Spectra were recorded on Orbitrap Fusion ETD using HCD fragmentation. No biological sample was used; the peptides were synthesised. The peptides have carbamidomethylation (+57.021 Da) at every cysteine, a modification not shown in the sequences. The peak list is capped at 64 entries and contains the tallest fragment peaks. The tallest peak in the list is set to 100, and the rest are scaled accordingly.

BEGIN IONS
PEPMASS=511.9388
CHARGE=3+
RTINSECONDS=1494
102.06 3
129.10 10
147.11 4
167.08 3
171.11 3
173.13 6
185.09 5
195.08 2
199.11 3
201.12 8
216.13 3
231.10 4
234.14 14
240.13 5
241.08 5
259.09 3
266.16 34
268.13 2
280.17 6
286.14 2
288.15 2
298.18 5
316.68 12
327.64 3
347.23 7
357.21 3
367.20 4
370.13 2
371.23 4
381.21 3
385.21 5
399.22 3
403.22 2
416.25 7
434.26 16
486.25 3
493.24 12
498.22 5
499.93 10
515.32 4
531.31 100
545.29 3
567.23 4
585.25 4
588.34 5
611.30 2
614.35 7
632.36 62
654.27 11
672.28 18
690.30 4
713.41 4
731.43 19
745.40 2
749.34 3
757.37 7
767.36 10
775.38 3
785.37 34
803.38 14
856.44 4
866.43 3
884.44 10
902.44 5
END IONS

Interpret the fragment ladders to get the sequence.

In neutral form, the 3+ precursor at m/z 511.9388 has a mass of 1532.795 Da.

For the y series, read from the C-terminus and start from water plus a proton (19.018):
y1 147.11: +128.09 = K
y2 234.14: +87.03 = S
y3 347.23: +113.09 = L/I
y4 434.26: +87.03 = S
y5 531.31: +97.05 = P
y6 632.36: +101.05 = T
y7 731.43: +99.07 = V
From: last y ion; to: whole peptide (MH+); difference: 802.37 = residues not identified by this step

b series, N-terminal end first, starting from the mass of a proton (1.007):
b2 259.09: +258.08 = a gap consistent with E + E
b ion 690.30: +431.21 = residues not identified by this step
b ion 803.38: +113.08 = L/I
b ion 902.44: +99.06 = V

Putting the steps together: {258.08}{431.21}LVTPSLSK. This is not a full sequence. I and L are not distinguished.

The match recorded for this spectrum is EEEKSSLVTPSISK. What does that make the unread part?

258.08 Da is EE, whose residues add up to 258.085.
431.21 Da is EKSS, whose residues add up to 431.202.
Its calculated mass is 1532.793 Da, and the precursor gives 1532.795.

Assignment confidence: confident, 99%
Matched peaks: a1 102.06; y1-H2O 129.10; y1 147.11; int(PS-H2O) 167.08; int(TP-CO) 171.11; int(SL-CO) 173.13; int(PS) 185.09; int(TP) 199.11; int(SL) 201.12; y2-H2O 216.13; a2 231.10; y2 234.14; b2-H2O 241.08; b2 259.09; y5 2+ 266.16; int(TPS-H2O) 268.13; int(VTP-H2O) 280.17; int(TPS) 286.14; int(SSL) 288.15; int(VTP) 298.18; y6 2+ 316.68; y3 347.23; y7-H2O 2+ 357.21; b3-H2O 370.13; int(VTPS) 385.21; int(TPSI) 399.22; y4-H2O 416.25; y4 434.26; b9-H2O 2+ 493.24; b4-H2O 498.22; y5 531.31; b5-H2O 585.25; y6-H2O 614.35; y6 632.36; b6-H2O 672.28; b6 690.30; y7-H2O 713.41; y7 731.43; a7 775.38; b7-H2O 785.37; b7 803.38; b8-H2O 884.44; b8 902.44